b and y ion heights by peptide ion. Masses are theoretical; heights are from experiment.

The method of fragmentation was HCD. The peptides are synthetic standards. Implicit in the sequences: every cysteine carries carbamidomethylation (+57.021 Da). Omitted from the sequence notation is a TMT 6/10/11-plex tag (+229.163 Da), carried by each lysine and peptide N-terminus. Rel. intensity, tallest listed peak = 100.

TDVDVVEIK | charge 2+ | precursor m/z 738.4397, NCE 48
    331.22 ... 23 b1
    376.28 ... 34 y1
    446.24 ... 91 b2
    489.36 ... 13 y2
    545.31 ... 11 b3
    618.40 ... 6 y3
    660.34 ... 100 b4
    717.47 ... 3 y4
    759.41 ... 16 b5
    816.54 ... 2 y5
    858.48 ... 6 b6
    987.52 ... 2 b7

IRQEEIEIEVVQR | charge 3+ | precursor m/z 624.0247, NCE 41
    175.12 ... 45 y1
    250.18 ... 10 b2²⁺
    303.18 ... 10 y2
    314.21 ... 5 b3²⁺
    343.25 ... 7 b1
    378.73 ... 21 b4²⁺
    402.25 ... 15 y3
    443.25 ... 48 b5²⁺
    499.36 ... 5 b2
    499.80 ... 11 b6²⁺
    501.31 ... 36 y4
    564.32 ... 95 b7²⁺
    620.86 ... 37 b8²⁺
    630.36 ... 40 y5
    685.38 ... 100 b9²⁺
    734.91 ... 18 b10²⁺
    743.44 ... 37 y6
    756.46 ... 1 b4
    764.41 ... 4 y12²⁺
    784.45 ... 2 b11²⁺
    872.48 ... 33 y7
    885.50 ... 11 b5
    985.57 ... 16 y8
    998.58 ... 5 b6
    1114.61 ... 11 y9
    1127.63 ... 19 b7
    1240.71 ... 2 b8
    1243.65 ... 5 y10
    1369.75 ... 12 b9
    1371.71 ... 6 y11
    1468.82 ... 1 b10

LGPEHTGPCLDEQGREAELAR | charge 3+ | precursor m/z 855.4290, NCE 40
    175.12 ... 100 y1
    246.16 ... 12 y2
    343.25 ... 53 b1
    359.24 ... 41 y3
    382.22 ... 27 b5²⁺
    400.28 ... 45 b2
    422.74 ... 2 y7²⁺
    432.74 ... 12 b6²⁺
    451.25 ... 5 y8²⁺
    461.25 ... 12 b7²⁺
    488.28 ... 8 y4
    497.33 ... 4 b3
    509.78 ... 7 b8²⁺
    515.28 ... 24 y9²⁺
    559.32 ... 32 y5
    579.80 ... 67 y10²⁺
    589.79 ... 10 b9²⁺
    626.37 ... 85 b4
    637.31 ... 4 y11²⁺
    646.34 ... 3 b10²⁺
    688.36 ... 25 y6
    693.85 ... 4 y12²⁺
    703.85 ... 11 b11²⁺
    763.43 ... 34 b5
    768.37 ... 6 b12²⁺
    773.87 ... 2 y13²⁺
    822.39 ... 13 y14²⁺
    832.40 ... 3 b13²⁺
    850.90 ... 25 y15²⁺
    864.48 ... 15 b6
    901.43 ... 23 y16²⁺
    921.50 ... 13 b7
    969.96 ... 26 y17²⁺
    1003.48 ... 8 b16²⁺
    1029.54 ... 6 y9
    1034.48 ... 4 y18²⁺
    1083.01 ... 13 y19²⁺
    1103.52 ... 20 b18²⁺
    1111.52 ... 24 y20²⁺
    1158.59 ... 23 y10
    1160.07 ... 5 b19²⁺
    1195.58 ... 21 b20²⁺
    1273.61 ... 3 y11
    1406.69 ... 9 b11

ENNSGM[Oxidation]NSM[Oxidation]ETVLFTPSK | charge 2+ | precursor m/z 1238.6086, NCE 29
    359.21 ... 7 b1
    376.28 ... 16 y1
    463.31 ... 3 y2
    473.26 ... 5 b2
    560.36 ... 100 y3
    587.30 ... 10 b3
    661.41 ... 48 y4
    674.33 ... 9 b4
    731.35 ... 5 b5
    808.48 ... 28 y5
    878.39 ... 3 b6
    921.56 ... 22 y6
    992.43 ... 4 b7
    1020.63 ... 6 y7
    1079.46 ... 4 b8
    1121.68 ... 5 y8
    1250.72 ... 2 y9
    1456.59 ... 3 b11
    1555.66 ... 3 b12
    1668.74 ... 1 b13

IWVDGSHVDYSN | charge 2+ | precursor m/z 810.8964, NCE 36
    133.06 ... 4 y1
    220.09 ... 7 y2
    343.25 ... 23 b1
    383.16 ... 2 y3
    512.77 ... 52 b7²⁺
    529.33 ... 14 b2
    562.31 ... 11 b8²⁺
    619.82 ... 100 b9²⁺
    628.40 ... 12 b3
    701.35 ... 4 b10²⁺
    734.31 ... 2 y6
    743.43 ... 30 b4
    744.87 ... 2 b11²⁺
    800.45 ... 16 b5
    878.36 ... 1 y8
    887.48 ... 62 b6
    1024.54 ... 6 b7

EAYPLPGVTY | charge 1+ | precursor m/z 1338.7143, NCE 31
    283.13 ... 3 y2
    359.21 ... 15 b1
    430.25 ... 43 b2
    536.27 ... 37 y5
    593.31 ... 100 b3
    649.36 ... 2 y6
    690.37 ... 32 b4
    746.41 ... 7 y7
    803.45 ... 63 b5
    909.47 ... 3 y8
    957.52 ... 10 b7
    1056.59 ... 9 b8
    1157.64 ... 3 b9

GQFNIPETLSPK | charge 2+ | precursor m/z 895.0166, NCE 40
    287.19 ... 13 b1
    376.28 ... 20 y1
    415.25 ... 26 b2
    473.33 ... 68 y2
    560.36 ... 21 y3
    562.32 ... 21 b3
    673.44 ... 5 y4
    676.36 ... 100 b4
    774.49 ... 7 y5
    789.45 ... 29 b5
    886.50 ... 2 b6
    903.53 ... 2 y6
    1000.59 ... 24 y7
    1015.54 ... 5 b7
    1113.67 ... 2 y8
    1116.59 ... 6 b8
    1229.67 ... 2 b9
    1316.70 ... 2 b10

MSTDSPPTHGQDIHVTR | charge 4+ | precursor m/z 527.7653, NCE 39
    175.12 ... 34 y1
    256.65 ... 47 y4²⁺
    276.17 ... 17 y2
    313.19 ... 6 y5²⁺
    361.21 ... 17 b1
    375.24 ... 46 y3
    448.24 ... 12 b2
    453.24 ... 10 y12³⁺
    463.25 ... 9 y8²⁺
    512.29 ... 30 y4
    531.78 ... 35 y9²⁺
    549.29 ... 18 b3
    582.30 ... 9 y10²⁺
    625.38 ... 22 y5
    630.83 ... 18 y11²⁺
    664.32 ... 100 b4
    679.35 ... 14 y12²⁺
    740.40 ... 8 y6
    751.35 ... 51 b5
    868.46 ... 10 y7
    925.48 ... 42 y8
    1062.54 ... 8 y9

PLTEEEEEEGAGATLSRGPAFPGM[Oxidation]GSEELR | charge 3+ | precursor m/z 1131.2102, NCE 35
    175.12 ... 73 y1
    288.20 ... 100 y2
    417.25 ... 30 y3
    440.31 ... 47 b2
    496.23 ... 8 y9²⁺
    541.35 ... 32 b3
    546.29 ... 9 y4
    633.32 ... 7 y5
    670.40 ... 43 b4
    690.34 ... 22 y6
    799.44 ... 39 b5
    860.43 ... 6 y16²⁺
    928.48 ... 48 b6
    991.45 ... 26 y9
    1015.00 ... 52 b17²⁺
    1039.01 ... 15 y21²⁺
    1043.51 ... 16 b18²⁺
    1057.53 ... 66 b7
    1103.53 ... 18 y22²⁺
    1127.56 ... 35 b20²⁺
    1168.05 ... 13 y23²⁺
    1186.57 ... 46 b8
    1201.09 ... 96 b21²⁺
    1232.57 ... 14 y24²⁺
    1278.13 ... 16 b23²⁺
    1297.10 ... 9 y25²⁺
    1306.61 ... 9 y12
    1315.61 ... 47 b9
    1363.63 ... 16 y13
    1372.63 ... 20 b10
    1443.67 ... 25 b11
    1500.69 ... 13 b12
    1533.20 ... 7 y29²⁺
    1552.71 ... 12 b28²⁺
    1571.73 ... 11 b13

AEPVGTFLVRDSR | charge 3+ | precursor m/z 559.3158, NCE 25
    175.12 ... 2 y1
    262.15 ... 53 y2
    430.25 ... 3 b2
    623.85 ... 3 y11²⁺
    650.38 ... 1 b10²⁺
    683.39 ... 1 b5
    707.90 ... 100 b11²⁺
    751.41 ... 1 b12²⁺
    784.44 ... 1 b6
    931.51 ... 1 b7

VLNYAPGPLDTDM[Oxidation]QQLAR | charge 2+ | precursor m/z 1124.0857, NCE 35
    175.12 ... 16 y1
    246.16 ... 3 y2
    329.24 ... 67 b1
    359.24 ... 4 y3
    442.32 ... 41 b2
    487.30 ... 4 y4
    556.37 ... 82 b3
    615.36 ... 7 y5
    652.32 ... 1 y11²⁺
    719.43 ... 85 b4
    729.36 ... 2 y13²⁺
    790.47 ... 100 b5
    887.52 ... 2 b6
    944.54 ... 9 b7
    978.47 ... 9 y8
    1093.49 ... 2 y9
    1154.68 ... 4 b9
    1269.70 ... 8 b10
    1303.63 ... 2 y11
    1360.65 ... 3 y12
    1370.75 ... 1 b11
    1457.71 ... 17 y13
    1485.78 ... 6 b12
    1528.74 ... 3 y14
    1691.81 ... 2 y15
    1805.85 ... 2 y16